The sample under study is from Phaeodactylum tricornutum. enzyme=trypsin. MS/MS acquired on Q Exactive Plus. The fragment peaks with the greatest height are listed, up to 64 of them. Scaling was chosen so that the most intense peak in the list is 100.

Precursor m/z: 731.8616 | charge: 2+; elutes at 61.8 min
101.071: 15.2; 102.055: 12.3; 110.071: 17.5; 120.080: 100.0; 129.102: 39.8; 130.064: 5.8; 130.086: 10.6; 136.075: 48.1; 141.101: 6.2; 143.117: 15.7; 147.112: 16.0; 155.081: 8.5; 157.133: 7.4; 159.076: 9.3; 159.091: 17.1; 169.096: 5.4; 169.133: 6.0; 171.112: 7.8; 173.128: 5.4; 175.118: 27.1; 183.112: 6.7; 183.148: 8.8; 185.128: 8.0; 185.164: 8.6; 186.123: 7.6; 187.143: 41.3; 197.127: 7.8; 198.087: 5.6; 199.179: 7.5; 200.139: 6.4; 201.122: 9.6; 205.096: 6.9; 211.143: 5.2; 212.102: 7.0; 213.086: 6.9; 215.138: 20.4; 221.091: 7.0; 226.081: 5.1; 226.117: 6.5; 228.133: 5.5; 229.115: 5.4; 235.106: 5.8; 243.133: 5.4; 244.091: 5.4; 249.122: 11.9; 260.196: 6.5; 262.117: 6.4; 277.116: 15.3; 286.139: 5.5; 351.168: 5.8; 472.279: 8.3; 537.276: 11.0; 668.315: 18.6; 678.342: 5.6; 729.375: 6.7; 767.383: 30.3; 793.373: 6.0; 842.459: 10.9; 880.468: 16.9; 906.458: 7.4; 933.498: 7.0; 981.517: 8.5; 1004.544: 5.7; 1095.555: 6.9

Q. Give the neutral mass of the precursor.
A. 1461.709 Da [(m/z − 1.00728) × 2].

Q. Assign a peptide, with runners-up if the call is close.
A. YGFNTIVMGASFR [99%]

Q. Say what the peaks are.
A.
| m/z | ion |
|---|---|
| 175.118 | y1 |
| 537.276 | y5 |
| 668.315 | y6 |
| 767.383 | y7 |
| 880.468 | y8 |
| 981.517 | y9 |
| 1095.555 | y10 |
| 221.091 | b2 |
| 120.080 | imm F |
| 136.075 | imm Y |